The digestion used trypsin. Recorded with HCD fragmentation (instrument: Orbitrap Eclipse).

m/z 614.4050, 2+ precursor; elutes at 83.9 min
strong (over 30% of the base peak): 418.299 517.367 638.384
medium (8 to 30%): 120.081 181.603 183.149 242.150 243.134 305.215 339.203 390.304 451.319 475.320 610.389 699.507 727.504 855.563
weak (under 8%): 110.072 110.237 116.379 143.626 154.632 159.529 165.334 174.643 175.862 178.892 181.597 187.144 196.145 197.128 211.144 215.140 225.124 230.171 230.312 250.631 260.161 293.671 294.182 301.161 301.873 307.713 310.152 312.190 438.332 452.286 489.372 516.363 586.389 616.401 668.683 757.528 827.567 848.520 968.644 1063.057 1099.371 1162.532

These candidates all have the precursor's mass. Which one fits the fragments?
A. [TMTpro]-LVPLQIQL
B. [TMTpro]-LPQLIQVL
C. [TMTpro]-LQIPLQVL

[TMTpro]-LVPLQIQL, option A. Matches (b and y ions) = 6 for A, 1 for B and 1 for C.

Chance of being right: 0.98
Fragment assignments: 183.149 [int(PL-CO)], 197.128 [int(VP)], 211.144 [int(PL)], 242.150 [y2-H2O], 243.134 [y2-NH3], 260.161 [y2], 305.215 [intact tag], 339.203 [int(PLQ)], 390.304 [a1], 418.299 [b1], 452.286 [int(PLQI)], 489.372 [a2], 517.367 [b2], 699.507 [a4], 727.504 [b4], 827.567 [a5], 855.563 [b5], 968.644 [b6]